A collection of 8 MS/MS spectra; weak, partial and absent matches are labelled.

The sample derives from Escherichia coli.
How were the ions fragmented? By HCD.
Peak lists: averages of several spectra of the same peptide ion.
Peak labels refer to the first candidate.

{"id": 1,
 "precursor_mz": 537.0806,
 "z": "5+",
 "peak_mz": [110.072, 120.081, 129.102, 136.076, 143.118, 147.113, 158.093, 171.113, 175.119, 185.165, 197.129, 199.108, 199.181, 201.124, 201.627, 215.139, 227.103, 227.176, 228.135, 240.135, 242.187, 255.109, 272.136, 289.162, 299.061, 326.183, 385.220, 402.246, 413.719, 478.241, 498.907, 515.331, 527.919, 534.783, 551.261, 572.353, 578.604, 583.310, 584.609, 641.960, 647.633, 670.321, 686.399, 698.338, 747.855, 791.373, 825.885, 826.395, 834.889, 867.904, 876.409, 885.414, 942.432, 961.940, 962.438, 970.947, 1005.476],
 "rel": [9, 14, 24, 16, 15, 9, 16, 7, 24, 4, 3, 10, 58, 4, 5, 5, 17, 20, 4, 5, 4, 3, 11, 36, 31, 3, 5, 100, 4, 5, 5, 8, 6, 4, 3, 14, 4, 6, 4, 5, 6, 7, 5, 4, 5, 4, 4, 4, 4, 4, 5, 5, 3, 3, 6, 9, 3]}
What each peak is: [(175.119, "y1 +R"), (289.162, "y2 +N"), (402.246, "y3 +I"), (201.627, "y3^2"), (515.331, "y4 +L"), (572.353, "y5 +G"), (686.399, "y6 +N"), (227.176, "b2 +IL"), (158.093, "y1-17"), (272.136, "y2-17"), (385.220, "y3-17"), (199.181, "a2"), (143.118, "internal GL-28"), (171.113, "internal GL"), (199.108, "internal PE-28"), (201.124, "internal IS"), (227.103, "internal PE"), (228.135, "internal IN"), (242.187, "internal LK"), (583.310, "internal PELKD"), (698.338, "internal PELKDD"), (110.072, "imm. H")]
Match: ILPELKDDKEISSHDSSTNGLINR
Estimated probability: 90%
Other possibilities: none

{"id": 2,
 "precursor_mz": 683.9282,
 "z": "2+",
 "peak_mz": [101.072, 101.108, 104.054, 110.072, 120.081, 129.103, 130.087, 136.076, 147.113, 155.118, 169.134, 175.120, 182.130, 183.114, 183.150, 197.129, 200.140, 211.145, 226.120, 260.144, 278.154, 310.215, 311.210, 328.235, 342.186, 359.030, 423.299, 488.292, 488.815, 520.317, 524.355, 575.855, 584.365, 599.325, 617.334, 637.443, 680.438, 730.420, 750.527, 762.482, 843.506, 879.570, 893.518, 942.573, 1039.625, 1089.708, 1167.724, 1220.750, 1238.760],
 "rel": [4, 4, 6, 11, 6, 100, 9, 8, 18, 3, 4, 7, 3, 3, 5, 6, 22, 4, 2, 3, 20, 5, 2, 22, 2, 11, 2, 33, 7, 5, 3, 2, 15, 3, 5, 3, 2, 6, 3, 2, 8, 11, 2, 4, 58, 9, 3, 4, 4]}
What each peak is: [(147.113, "y1 +K"), (278.154, "y2 +M"), (488.292, "y4 +PI"), (617.334, "y5 +E"), (730.420, "y6 +L"), (843.506, "y7 +L"), (942.573, "y8 +V"), (1039.625, "y9 +P"), (520.317, "y9^2"), (1167.724, "y10 +K"), (584.365, "y10^2"), (1238.760, "y11 +A"), (200.140, "b2 +KA"), (328.235, "b3 +K"), (524.355, "b5 +PV"), (637.443, "b6 +L"), (750.527, "b7 +L"), (879.570, "b8 +E"), (488.815, "b9^2 +P"), (1089.708, "b10 +I"), (1220.750, "b11 +M"), (129.103, "y1-18"), (130.087, "y1-17"), (260.144, "y2-18"), (599.325, "y5-18"), (575.855, "y10-17^2"), (182.130, "b2-18"), (183.114, "b2-17"), (311.210, "b3-17"), (101.108, "a1"), (169.134, "internal PV-28"), (183.150, "internal PI-28"), (197.129, "internal PV"), (211.145, "internal PI"), (310.215, "internal PVL"), (342.186, "internal PIM"), (423.299, "internal PVLL"), (104.054, "imm. M")]
Match: KAKPVLLEPIMK
Estimated probability: 99%
Other possibilities: none

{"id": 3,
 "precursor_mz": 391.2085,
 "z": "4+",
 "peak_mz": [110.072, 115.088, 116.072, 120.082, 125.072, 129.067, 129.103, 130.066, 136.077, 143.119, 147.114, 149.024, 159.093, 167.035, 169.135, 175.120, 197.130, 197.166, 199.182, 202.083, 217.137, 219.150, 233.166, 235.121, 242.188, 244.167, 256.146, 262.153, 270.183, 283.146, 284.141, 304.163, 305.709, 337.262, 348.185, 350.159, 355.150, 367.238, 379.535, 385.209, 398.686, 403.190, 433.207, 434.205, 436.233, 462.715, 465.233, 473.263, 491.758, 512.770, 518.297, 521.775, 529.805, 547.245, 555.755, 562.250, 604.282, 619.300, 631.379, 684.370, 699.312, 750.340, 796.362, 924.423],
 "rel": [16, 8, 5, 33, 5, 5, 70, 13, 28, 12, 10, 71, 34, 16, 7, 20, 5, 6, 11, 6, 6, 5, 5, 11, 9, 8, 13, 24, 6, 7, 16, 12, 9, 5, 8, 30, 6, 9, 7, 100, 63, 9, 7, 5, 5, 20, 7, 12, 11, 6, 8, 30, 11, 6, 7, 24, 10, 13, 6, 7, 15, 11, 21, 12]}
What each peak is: [(175.120, "y1 +R"), (304.163, "y2 +E"), (433.207, "y3 +E"), (562.250, "y4 +E"), (699.312, "y5 +H"), (350.159, "y5^2"), (796.362, "y6 +P"), (398.686, "y6^2"), (434.205, "y7^2 +A"), (924.423, "y8 +G"), (462.715, "y8^2"), (555.755, "y9^2 +W"), (604.282, "y10^2 +P"), (403.190, "y10^3"), (242.188, "b2 +IK"), (547.245, "y9-17^2"), (337.262, "b3-18"), (169.135, "b3-18^2"), (110.072, "imm. H"), (159.093, "imm. W")]
Match: IKLPWGAPHEEER
Estimated probability: 99%
Other possibilities: none

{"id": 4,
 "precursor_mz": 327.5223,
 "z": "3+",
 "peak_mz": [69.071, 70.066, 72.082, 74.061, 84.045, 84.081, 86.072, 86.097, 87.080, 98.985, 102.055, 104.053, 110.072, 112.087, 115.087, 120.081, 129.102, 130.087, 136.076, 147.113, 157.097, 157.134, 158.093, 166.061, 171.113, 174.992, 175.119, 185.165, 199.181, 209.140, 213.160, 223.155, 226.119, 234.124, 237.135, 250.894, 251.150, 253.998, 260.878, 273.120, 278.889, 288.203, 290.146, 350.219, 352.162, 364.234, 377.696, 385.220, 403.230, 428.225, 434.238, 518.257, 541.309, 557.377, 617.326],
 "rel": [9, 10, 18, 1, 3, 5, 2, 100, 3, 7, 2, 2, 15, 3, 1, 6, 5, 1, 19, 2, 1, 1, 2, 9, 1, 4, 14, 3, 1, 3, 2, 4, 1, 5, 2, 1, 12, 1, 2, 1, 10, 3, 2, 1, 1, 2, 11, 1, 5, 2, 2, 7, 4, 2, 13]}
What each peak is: [(175.119, "y1 +R"), (290.146, "y2 +D"), (403.230, "y3 +I"), (518.257, "y4 +D"), (617.326, "y5 +V"), (377.696, "y6^2 +H"), (434.238, "y7^2 +I"), (364.234, "b3 +IIH"), (158.093, "y1-17"), (273.120, "y2-17"), (385.220, "y3-18"), (199.181, "a2"), (209.140, "internal HV-28"), (223.155, "internal IH-28"), (237.135, "internal HV"), (251.150, "internal IH"), (350.219, "internal IHV"), (352.162, "internal HVD"), (72.082, "imm. V"), (86.097, "imm. L/I"), (110.072, "imm. H"), (112.087, "imm. R-17")]
Match: IIHVDIDR
Estimated probability: 99%
Other possibilities: none

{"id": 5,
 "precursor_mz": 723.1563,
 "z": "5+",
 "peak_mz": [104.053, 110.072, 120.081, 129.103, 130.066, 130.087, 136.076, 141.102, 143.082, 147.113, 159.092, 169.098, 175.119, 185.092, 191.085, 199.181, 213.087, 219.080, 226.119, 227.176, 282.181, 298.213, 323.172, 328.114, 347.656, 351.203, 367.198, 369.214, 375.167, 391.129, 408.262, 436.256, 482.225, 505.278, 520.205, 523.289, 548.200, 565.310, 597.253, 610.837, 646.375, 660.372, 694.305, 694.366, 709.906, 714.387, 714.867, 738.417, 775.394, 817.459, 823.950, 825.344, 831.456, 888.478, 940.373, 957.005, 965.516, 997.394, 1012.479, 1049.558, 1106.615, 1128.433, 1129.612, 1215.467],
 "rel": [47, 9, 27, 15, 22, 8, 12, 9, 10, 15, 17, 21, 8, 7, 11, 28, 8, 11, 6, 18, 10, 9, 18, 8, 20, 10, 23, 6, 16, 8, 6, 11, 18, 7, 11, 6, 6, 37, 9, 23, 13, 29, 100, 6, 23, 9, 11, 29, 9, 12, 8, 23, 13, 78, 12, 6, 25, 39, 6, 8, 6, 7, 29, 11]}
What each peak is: [(147.113, "y1 +K"), (367.198, "y3 +GY"), (482.225, "y4 +D"), (597.253, "y5 +D"), (694.305, "y6 +P"), (347.656, "y6^2"), (825.344, "y7 +M"), (940.373, "y8 +D"), (997.394, "y9 +G"), (1128.433, "y10 +M"), (1215.467, "y11 +S"), (227.176, "b2 +II"), (298.213, "b3 +A"), (1106.615, "b10"), (610.837, "b11^2 +N"), (660.372, "b12^2 +V"), (709.906, "b13^2 +V"), (738.417, "b14^2 +G"), (831.456, "b15^2 +W"), (888.478, "b16^2 +N"), (965.516, "b18^2 +PG"), (1049.558, "b20^2 +PA"), (129.103, "y1-18"), (130.087, "y1-17"), (957.005, "b18-17^2"), (199.181, "a2"), (141.102, "internal PA-28"), (169.098, "internal PA"), (185.092, "internal PD-28"), (191.085, "internal SM-28"), (213.087, "internal PD"), (219.080, "internal SM"), (226.119, "internal GPA"), (282.181, "internal PAL"), (323.172, "internal PGPA"), (328.114, "internal PDD"), (369.214, "internal PALS"), (375.167, "internal VSMG"), (391.129, "internal SMGD"), (436.256, "internal PGPAL"), (523.289, "internal PGPALS"), (548.200, "internal PDDGY"), (104.053, "imm. M"), (110.072, "imm. H"), (136.076, "imm. Y"), (159.092, "imm. W")]
Match: IIAVGHQHHLNVVGWNPGPALSVSMGDMPDDGYK
Estimated probability: 99%
Other possibilities: none

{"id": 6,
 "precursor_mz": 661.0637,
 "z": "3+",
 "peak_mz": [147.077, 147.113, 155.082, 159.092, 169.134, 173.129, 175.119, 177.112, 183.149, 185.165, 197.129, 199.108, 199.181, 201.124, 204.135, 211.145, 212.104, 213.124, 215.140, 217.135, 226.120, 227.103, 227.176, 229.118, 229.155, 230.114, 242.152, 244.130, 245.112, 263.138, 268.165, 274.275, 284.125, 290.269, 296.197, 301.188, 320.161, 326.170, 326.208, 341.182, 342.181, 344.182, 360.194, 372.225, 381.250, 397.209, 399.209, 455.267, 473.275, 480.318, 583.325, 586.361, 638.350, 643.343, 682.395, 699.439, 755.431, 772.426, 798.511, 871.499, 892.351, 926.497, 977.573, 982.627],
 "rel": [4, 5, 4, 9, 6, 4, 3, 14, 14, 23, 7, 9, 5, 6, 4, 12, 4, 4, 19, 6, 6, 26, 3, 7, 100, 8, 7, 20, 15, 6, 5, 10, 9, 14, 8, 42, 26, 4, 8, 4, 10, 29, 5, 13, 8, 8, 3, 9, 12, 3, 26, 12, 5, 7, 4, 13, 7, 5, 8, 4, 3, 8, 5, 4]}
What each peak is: [(147.113, "y1 +K"), (204.135, "y2 +G"), (301.188, "y3 +P"), (372.225, "y4 +A"), (473.275, "y5 +T"), (586.361, "y6 +L"), (699.439, "y7 +L"), (798.511, "y8 +V"), (982.627, "y10 +AL"), (755.431, "b8"), (455.267, "y5-18"), (381.250, "b4-18"), (480.318, "b5-18"), (185.165, "a2"), (226.120, "internal APG"), (242.152, "internal VAA")]
Match: IVVSVAADIMALVLLTAPGK
Estimated probability: 99%
Other possibilities: none

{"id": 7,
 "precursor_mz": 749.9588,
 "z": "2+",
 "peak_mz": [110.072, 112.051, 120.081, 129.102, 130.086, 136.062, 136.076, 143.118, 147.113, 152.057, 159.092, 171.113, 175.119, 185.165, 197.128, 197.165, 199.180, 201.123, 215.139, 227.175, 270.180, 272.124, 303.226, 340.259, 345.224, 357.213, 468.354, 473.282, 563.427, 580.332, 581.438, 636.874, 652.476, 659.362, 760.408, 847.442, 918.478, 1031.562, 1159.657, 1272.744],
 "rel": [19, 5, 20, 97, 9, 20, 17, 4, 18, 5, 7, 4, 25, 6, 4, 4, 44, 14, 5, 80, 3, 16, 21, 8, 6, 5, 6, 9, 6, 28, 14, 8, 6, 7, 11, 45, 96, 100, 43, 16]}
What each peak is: [(175.119, "y1 +R"), (345.224, "y3 +GI"), (473.282, "y4 +Q"), (659.362, "y5 +W"), (760.408, "y6 +T"), (847.442, "y7 +S"), (918.478, "y8 +A"), (1031.562, "y9 +L"), (1159.657, "y10 +K"), (580.332, "y10^2"), (1272.744, "y11 +I"), (636.874, "y11^2"), (227.175, "b2 +IL"), (340.259, "b3 +I"), (468.354, "b4 +K"), (581.438, "b5 +L"), (652.476, "b6 +A"), (563.427, "b5-18"), (199.180, "a2"), (143.118, "internal GI-28"), (171.113, "internal GI"), (159.092, "imm. W")]
Match: ILIKLASTWQGIR
Estimated probability: 99%
Other possibilities: none

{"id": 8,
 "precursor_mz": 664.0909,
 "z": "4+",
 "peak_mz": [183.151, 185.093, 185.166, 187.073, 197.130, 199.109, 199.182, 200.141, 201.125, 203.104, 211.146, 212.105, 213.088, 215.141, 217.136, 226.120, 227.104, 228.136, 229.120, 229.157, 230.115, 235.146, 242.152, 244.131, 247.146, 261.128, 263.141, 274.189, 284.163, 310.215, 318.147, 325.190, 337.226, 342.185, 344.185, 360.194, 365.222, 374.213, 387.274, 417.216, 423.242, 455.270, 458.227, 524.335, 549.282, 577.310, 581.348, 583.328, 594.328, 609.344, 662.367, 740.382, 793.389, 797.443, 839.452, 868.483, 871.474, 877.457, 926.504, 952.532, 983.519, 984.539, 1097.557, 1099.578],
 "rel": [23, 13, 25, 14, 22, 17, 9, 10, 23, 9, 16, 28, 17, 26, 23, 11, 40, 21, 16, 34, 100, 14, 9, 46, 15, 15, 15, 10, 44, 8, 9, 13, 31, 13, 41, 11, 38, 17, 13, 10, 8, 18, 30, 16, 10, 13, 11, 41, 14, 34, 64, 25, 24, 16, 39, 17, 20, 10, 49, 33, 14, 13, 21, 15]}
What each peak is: [(274.189, "y2 +VR"), (387.274, "y3 +L"), (524.335, "y4 +H"), (797.443, "y6 +SW"), (868.483, "y7 +A"), (983.519, "y8 +D"), (1097.557, "y9 +N"), (549.282, "y9^2"), (423.242, "b3 +KFF"), (577.310, "b5 +PG"), (740.382, "b6 +Y"), (839.452, "b7 +V"), (952.532, "b8 +L")]
Match: KFFPGYVLVQMVM[+15.9949]NDASWHLVR
Estimated probability: 55%
Other possibilities: KFFPGYVLVQM[+15.9949]VMNDASWHLVR (45%)
Positional isomers that this scan does not fully resolve.